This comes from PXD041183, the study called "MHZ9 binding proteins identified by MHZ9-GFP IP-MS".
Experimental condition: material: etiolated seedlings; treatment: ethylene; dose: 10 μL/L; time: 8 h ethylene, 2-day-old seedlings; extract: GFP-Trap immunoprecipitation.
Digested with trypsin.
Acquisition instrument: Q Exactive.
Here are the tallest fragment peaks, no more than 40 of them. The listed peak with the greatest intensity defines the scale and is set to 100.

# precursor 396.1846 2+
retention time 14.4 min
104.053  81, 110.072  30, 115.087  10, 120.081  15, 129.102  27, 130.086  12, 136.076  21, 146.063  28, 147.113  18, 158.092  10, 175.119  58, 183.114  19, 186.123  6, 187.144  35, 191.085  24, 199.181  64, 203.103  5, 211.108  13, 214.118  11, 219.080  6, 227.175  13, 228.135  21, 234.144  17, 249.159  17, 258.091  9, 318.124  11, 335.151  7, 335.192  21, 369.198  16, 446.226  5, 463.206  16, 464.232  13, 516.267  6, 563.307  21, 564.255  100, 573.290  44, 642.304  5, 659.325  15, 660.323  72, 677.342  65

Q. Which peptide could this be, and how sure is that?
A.
  MSGFGHR [99%]

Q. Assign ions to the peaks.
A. 104.053 imm M, 110.072 imm H, 120.081 imm F, 158.092 y1-17, 175.119 y1, 191.085 a2, 219.080 b2, 258.091 b3-18, 369.198 y3, 516.267 y4, 573.290 y5, 642.304 y6-18, 660.323 y6